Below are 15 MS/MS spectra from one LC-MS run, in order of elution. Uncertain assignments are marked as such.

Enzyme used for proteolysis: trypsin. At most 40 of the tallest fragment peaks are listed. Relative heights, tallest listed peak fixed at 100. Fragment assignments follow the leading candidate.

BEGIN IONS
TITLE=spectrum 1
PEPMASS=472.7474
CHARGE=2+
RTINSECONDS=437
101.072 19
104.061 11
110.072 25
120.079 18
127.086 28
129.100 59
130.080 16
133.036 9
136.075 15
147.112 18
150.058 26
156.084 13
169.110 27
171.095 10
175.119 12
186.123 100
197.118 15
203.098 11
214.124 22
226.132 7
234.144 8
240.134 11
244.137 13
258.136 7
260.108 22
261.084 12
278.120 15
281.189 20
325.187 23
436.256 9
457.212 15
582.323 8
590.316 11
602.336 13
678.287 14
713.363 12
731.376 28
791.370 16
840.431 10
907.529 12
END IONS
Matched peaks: 101.072 = Q immonium, 150.058 = y1, 186.123 = a2, 260.108 = y2-H2O, 278.120 = y2, 325.187 = b6-H2O++, 457.212 = y4-NH3, 602.336 = y5, 713.363 = y6-H2O, 731.376 = y6
Sequence: NVEKPVQM, secure
Modifications: none
Mass error: +0.6 ppm
Bonds covered: 4 of 7
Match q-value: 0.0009
Cleavage: one end was not made by the enzyme

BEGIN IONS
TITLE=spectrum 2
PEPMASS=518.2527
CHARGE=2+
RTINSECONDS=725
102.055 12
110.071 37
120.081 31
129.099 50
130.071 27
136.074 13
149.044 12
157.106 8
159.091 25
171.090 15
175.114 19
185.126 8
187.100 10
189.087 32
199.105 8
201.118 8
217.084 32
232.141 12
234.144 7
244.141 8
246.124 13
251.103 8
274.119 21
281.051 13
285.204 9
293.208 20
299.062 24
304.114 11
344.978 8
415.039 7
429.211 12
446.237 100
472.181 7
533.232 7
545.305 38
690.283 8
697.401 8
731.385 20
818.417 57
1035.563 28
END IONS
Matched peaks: 102.055 = E immonium, 159.091 = W immonium, 189.087 = a2, 217.084 = b2, 244.141 = y2-H2O, 246.124 = int. SW-CO, 274.119 = int. SW, 304.114 = b3, 429.211 = y4-NH3, 446.237 = y4, 472.181 = b4-H2O, 545.305 = y5, 731.385 = y6, 818.417 = y7
Sequence: SESWVPSSR as its M+1 isotope, secure
Modifications: none
Bonds covered: 4 of 8
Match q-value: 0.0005

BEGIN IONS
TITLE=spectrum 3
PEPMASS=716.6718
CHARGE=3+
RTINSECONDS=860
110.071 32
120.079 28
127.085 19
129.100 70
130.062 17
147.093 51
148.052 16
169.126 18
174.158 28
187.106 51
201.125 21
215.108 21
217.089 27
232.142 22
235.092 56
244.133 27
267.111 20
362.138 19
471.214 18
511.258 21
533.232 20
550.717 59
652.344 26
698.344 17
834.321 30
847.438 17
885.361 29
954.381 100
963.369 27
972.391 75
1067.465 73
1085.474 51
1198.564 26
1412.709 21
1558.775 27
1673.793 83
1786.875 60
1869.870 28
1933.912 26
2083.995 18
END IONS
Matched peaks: 187.106 = a2, 362.138 = b3, 1558.775 = y13, 1673.793 = y14, 1786.875 = y15, 1933.912 = y16
Sequence: DVM[Oxidation]IDEQSPRPNQQAFEK, uncertain

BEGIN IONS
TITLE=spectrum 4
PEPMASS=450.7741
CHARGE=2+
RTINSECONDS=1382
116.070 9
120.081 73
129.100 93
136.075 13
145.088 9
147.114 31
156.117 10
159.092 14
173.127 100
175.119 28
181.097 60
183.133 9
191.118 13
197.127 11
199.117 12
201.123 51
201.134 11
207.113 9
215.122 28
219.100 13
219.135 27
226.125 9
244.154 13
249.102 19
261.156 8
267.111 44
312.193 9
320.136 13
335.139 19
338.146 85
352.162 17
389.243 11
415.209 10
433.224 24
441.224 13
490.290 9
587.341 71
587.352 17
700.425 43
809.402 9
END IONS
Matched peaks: 147.114 = y1, 173.127 = a2, 201.123 = b2, 312.193 = int. IPT, 389.243 = y3, 490.290 = y4, 587.341 = y5, 700.425 = y6
Sequence: TVIPTLEK, probable
Modifications: none
Mass error: +1.0 ppm
Bonds covered: 5 of 7
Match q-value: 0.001

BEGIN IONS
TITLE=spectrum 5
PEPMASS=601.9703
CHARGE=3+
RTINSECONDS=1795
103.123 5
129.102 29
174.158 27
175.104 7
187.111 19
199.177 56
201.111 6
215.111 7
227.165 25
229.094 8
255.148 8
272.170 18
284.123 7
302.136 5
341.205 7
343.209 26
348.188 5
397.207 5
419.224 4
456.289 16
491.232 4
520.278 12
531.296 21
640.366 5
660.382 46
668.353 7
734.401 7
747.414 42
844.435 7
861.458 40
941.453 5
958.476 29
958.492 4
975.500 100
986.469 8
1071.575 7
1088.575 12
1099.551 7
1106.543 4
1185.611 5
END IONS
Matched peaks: 129.102 = y1-H2O, 187.111 = a2, 201.111 = y5-H2O++, 284.123 = b3-H2O, 302.136 = b3, 348.188 = y4, 397.207 = b4-H2O, 419.224 = y5, 520.278 = y6, 734.401 = y8, 941.453 = b10, 1106.543 = y12
Sequence: DVSIVSPEGGETITASGGK, probable
Modifications: none
Mass error: -0.4 ppm
Bonds covered: 7 of 18
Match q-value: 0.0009
Cleavage: one end was not made by the enzyme

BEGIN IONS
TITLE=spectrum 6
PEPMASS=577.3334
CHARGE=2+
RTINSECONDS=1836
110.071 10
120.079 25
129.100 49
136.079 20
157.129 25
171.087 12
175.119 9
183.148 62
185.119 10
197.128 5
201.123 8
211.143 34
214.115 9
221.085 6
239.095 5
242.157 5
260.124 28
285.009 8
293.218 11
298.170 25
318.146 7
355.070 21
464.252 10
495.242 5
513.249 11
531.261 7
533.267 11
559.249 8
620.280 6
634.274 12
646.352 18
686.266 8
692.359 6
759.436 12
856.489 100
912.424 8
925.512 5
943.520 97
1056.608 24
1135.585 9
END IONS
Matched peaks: 175.119 = y1, 183.148 = a2, 201.123 = int. LS, 211.143 = b2, 533.267 = y4, 646.352 = y5, 759.436 = y6, 856.489 = y7, 925.512 = y8-H2O, 943.520 = y8, 1056.608 = y9
Sequence: PLSPLLQTER, secure
Modifications: none
Mass error: +1.7 ppm
Bonds covered: 7 of 9
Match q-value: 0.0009
Cleavage: one end was not made by the enzyme

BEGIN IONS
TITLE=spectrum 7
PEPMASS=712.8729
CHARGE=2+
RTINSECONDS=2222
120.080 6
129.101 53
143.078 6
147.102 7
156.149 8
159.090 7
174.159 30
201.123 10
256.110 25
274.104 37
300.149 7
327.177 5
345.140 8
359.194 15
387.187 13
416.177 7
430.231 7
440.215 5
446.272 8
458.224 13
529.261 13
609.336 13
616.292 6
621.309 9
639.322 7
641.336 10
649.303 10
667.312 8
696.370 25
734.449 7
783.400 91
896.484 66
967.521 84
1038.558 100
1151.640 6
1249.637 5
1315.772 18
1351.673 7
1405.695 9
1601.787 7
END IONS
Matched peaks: 201.123 = int. LS, 274.104 = b3, 359.194 = a4, 387.187 = b4, 430.231 = a5, 440.215 = b5-H2O, 446.272 = y4, 458.224 = b5, 529.261 = b6, 609.336 = y5, 696.370 = y6, 783.400 = y7, 896.484 = y8, 967.521 = y9, 1038.558 = y10, 1151.640 = y11, 1249.637 = y12-NH3
Sequence: ASDIAALSSYGTIR, secure
Modifications: none
Mass error: +0.4 ppm
Bonds covered: 8 of 13
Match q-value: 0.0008
Cleavage: one end was not made by the enzyme

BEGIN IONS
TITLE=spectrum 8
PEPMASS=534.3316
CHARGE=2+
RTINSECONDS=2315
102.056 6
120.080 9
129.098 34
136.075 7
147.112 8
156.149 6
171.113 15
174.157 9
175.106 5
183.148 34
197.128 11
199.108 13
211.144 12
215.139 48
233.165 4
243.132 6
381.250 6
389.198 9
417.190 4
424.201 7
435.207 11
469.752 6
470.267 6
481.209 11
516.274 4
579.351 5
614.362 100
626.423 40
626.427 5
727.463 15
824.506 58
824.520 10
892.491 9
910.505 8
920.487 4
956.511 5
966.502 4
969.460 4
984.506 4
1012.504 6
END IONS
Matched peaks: 102.056 = a1, 147.112 = y1, 215.139 = a2, 243.132 = b2, 381.250 = int. PALV, 579.351 = int. PTPALV, 626.423 = y6, 727.463 = y7, 824.520 = y8
Sequence: ELPTPALVVK as its M+1 isotope, favoured

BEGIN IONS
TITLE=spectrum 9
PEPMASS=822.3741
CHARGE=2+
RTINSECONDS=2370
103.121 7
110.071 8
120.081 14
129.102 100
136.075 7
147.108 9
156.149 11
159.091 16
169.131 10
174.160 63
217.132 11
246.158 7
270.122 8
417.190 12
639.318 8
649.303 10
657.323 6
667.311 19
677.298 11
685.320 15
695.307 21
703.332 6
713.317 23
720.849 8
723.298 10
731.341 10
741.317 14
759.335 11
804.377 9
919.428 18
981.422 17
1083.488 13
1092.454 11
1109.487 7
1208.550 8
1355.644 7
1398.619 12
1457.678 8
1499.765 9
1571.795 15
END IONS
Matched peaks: 120.081 = F immonium, 129.102 = y1-H2O, 159.091 = W immonium, 270.122 = b2-H2O, 417.190 = b3-H2O, 981.422 = y9, 1092.454 = y10-NH3, 1109.487 = y10, 1208.550 = y11
Sequence: WTFVQGDDVETMSK as its M+1 isotope, uncertain

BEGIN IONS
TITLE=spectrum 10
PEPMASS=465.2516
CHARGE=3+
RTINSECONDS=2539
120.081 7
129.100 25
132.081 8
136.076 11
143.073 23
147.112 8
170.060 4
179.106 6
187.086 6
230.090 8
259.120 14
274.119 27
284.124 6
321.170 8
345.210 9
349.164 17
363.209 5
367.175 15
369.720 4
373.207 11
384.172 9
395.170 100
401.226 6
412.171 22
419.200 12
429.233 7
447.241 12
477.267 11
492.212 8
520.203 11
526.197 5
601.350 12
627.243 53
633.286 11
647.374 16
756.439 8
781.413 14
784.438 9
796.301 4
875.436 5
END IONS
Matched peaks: 129.100 = y1-H2O, 136.076 = Y immonium, 147.112 = y1, 477.267 = y4, 520.203 = b5, 633.286 = b6, 647.374 = y6
Sequence: DPSGYIIGITQTK as its M+1 isotope, probable
Modifications: none
Bonds covered: 5 of 12
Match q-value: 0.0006

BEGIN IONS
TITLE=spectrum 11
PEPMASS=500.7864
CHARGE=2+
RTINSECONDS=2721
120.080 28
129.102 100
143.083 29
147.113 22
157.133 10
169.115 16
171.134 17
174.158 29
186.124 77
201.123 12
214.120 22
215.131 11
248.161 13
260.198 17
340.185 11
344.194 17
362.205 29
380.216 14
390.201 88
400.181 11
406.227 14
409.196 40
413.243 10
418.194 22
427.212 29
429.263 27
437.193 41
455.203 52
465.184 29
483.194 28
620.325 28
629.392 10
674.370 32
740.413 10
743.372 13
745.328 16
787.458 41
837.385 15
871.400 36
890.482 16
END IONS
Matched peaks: 129.102 = y1-H2O, 147.113 = y1, 186.124 = a2, 214.120 = b2, 260.198 = y2, 674.370 = y6, 787.458 = y7
Sequence: NVIGEIDIK, secure
Modifications: none
Mass error: -1.8 ppm
Bonds covered: 4 of 8
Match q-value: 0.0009
Cleavage: one end was not made by the enzyme

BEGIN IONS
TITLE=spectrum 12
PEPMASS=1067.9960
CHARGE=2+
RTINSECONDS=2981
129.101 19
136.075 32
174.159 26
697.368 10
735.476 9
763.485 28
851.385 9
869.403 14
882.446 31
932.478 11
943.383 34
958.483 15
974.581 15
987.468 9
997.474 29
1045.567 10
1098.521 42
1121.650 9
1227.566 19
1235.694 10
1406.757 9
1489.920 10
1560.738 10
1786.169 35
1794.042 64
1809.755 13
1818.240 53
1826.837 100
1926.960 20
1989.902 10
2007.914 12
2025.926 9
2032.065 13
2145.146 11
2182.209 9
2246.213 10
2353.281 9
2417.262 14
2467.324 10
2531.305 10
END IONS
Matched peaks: -
Sequence: WGLEIEEDQEVHALGGQQP, uncertain

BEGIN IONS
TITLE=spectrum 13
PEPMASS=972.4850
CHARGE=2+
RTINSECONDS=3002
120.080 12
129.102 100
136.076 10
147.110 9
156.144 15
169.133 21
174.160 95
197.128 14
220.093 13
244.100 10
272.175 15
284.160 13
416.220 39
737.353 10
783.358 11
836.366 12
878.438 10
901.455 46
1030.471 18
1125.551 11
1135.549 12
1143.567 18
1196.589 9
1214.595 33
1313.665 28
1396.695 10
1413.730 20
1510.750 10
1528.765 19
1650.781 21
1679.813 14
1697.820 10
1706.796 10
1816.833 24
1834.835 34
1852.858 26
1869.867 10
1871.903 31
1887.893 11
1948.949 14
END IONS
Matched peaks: 120.080 = F immonium, 220.093 = y2, 284.160 = int. PVS, 416.220 = y4, 1030.471 = b8, 1125.551 = b9-H2O, 1143.567 = b9, 1196.589 = b10-H2O, 1214.595 = b10, 1313.665 = b11, 1396.695 = b12-H2O, 1510.750 = b13-H2O, 1528.765 = b13
Sequence: ENLFFNHQLAVTNPVSN, probable
Modifications: none
Mass error: +0.9 ppm
Bonds covered: 6 of 16
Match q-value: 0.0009
Cleavage: one end was not made by the enzyme

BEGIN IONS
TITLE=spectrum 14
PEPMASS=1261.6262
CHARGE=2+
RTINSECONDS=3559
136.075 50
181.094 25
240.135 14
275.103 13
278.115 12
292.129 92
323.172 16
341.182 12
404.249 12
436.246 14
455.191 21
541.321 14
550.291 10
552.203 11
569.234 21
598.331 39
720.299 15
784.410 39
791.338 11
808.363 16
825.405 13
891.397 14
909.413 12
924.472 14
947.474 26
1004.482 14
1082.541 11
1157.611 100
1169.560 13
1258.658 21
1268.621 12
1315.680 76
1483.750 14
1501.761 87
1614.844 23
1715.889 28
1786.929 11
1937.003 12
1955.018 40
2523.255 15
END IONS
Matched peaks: 136.075 = Y immonium, 278.115 = b2, 947.474 = b9-NH3
Sequence: NYSRTLSAATEALHADN[Deamidated]INDKSK as its M+2 isotope, outside chance; NYSRTLSAATEALHADNINDKSK as its M+3 isotope, outside chance; NYSRTLSAATEALHADNIN[Deamidated]DKSK as its M+2 isotope, outside chance

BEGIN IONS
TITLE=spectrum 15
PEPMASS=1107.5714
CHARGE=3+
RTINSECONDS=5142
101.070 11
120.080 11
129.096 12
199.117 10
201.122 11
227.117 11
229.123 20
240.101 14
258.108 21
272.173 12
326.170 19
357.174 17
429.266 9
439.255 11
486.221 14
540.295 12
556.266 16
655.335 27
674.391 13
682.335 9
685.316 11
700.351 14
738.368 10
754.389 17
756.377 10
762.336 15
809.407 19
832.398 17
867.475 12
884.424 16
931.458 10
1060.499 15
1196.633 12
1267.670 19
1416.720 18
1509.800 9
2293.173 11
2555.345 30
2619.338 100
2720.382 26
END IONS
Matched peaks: 101.070 = Q immonium, 201.122 = a2, 229.123 = b2, 258.108 = int. EQ, 272.173 = y2, 326.170 = int. PEV, 357.174 = b3, 439.255 = int. PEVL, 486.221 = b4, 556.266 = y4, 655.335 = y5, 682.335 = b6-H2O, 700.351 = b6, 754.389 = y6, 867.475 = y7, 1196.633 = y10, 1267.670 = y11, 1509.800 = y13, 2555.345 = y22-CH4SO, 2619.338 = y22, 2720.382 = y23
Sequence: VEQELTPEVLQEWLDELADTLLVVHM[Oxidation]PR as its M+2 isotope, probable
Modifications: oxidation on M26
Bonds covered: 13 of 27
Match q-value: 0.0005